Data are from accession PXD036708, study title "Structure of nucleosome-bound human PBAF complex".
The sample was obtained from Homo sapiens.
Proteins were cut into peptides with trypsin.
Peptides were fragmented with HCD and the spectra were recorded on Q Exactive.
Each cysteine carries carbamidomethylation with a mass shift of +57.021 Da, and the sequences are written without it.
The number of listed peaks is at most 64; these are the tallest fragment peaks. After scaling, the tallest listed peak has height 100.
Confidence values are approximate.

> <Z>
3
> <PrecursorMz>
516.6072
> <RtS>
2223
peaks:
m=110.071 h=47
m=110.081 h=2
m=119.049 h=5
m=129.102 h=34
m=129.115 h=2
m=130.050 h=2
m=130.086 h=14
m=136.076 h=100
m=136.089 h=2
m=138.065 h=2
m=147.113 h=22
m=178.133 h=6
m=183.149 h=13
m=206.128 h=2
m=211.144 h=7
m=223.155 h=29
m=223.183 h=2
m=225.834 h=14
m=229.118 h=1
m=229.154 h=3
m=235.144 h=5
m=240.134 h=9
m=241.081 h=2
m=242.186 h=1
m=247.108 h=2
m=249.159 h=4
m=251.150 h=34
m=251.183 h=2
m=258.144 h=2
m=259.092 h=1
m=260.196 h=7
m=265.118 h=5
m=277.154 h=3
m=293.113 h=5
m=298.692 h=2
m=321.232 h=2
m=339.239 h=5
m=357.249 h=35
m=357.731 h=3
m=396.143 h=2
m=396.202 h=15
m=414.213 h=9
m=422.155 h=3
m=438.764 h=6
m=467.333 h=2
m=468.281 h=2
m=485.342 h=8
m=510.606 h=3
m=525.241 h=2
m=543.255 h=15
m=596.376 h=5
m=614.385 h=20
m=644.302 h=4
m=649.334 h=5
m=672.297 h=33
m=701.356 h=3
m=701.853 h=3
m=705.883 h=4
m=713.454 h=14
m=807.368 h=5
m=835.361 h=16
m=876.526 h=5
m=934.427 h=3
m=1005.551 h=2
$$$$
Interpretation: HLYEEYVEKPLK (prob. 99%)
Calculated monoisotopic mass: 1546.8031 Da | Precursor mass error: -2.2 ppm | Intensity explained: 91% | Bonds covered: 11 of 11 | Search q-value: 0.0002 | Protein: Bromodomain-containing protein 7 (BRD7, Q9NPI1) | Protein positions: 13-24 | Protein's organism: Homo sapiens | Neutral mass: 1546.800 Da
Peak labels:
imm Y: 136.076
imm H: 110.071
y3: 357.249
y1-18: 129.102
b2: 251.150
b5: 672.297
a2: 223.155
y1: 147.113
y5: 614.385
b6: 835.361
b3-18: 396.202
b4: 543.255
y1-17: 130.086
y6: 713.454
int PL-28: 183.149
int EK-18: 240.134
b3: 414.213
y4: 485.342
y2: 260.196
int PL: 211.144
y7(2+): 438.764
y10(2+): 649.334
a6: 807.368
y5-18: 596.376
y7: 876.526
int YE-28: 265.118
y3-18: 339.239
int YE: 293.113
a5: 644.302
int LY-28: 249.159
y11(2+): 705.883
b11(2+) isotope: 701.853
b7: 934.427
precursor-18(3+): 510.606
b11(2+): 701.356
int YEE: 422.155
int LY: 277.154
int EE-18: 241.081
y8: 1005.551
y4-18: 467.333
int EKPL: 468.281
y5-18(2+): 298.692
int EK: 258.144
b4-18: 525.241
y2-18: 242.186
int EE: 259.092
int VE: 229.118